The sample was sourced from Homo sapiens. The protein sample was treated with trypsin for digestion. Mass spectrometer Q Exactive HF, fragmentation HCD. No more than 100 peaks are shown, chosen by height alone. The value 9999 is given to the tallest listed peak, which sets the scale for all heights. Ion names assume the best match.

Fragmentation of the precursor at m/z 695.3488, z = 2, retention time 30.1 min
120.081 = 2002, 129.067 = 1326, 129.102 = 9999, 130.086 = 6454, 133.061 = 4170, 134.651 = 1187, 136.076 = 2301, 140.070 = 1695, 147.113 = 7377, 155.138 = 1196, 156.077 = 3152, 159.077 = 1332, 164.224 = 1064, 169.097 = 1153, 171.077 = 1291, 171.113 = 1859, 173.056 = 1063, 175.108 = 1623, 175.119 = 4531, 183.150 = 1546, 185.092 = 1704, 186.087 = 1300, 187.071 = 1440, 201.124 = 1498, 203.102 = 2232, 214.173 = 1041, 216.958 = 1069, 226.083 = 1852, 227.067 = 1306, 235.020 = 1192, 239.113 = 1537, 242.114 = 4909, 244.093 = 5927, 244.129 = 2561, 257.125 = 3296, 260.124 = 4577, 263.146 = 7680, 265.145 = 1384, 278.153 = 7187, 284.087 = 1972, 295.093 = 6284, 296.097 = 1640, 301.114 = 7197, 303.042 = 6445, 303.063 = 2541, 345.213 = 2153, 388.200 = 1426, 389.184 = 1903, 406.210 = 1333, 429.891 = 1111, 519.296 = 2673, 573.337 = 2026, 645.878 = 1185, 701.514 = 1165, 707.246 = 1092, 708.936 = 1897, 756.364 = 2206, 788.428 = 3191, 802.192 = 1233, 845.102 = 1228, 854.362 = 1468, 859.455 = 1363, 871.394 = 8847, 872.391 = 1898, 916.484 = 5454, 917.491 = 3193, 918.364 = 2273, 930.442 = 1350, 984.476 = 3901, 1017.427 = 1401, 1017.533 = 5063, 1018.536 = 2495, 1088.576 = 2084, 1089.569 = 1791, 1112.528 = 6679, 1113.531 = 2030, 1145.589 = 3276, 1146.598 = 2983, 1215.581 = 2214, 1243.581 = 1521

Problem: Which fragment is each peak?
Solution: y1-H2O at 129.102, y1-NH3 at 130.086, y1 at 147.113, b2 at 173.056, internal GEG-H2O at 226.083, internal GEG at 244.093, y2 at 278.153, b3-H2O at 284.087, y3-H2O at 388.200, y3-NH3 at 389.184, y3 at 406.210, y4 at 519.296, b7 at 756.364, b8-NH3 at 854.362, b8 at 871.394, b8 iso1 at 872.391, b9 at 984.476, y9 at 1088.576, b10 at 1112.528, b10 iso1 at 1113.531, a11 at 1215.581, b11 at 1243.581

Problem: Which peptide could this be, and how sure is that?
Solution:
  DGEGQRIDIQMK (secure, 99%)

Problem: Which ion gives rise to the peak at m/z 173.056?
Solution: m/z 173.056, ion b2, the first 2 residues (DG), charge 1+.

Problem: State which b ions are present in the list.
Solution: b2, b7, b8, b9, b10 and b11.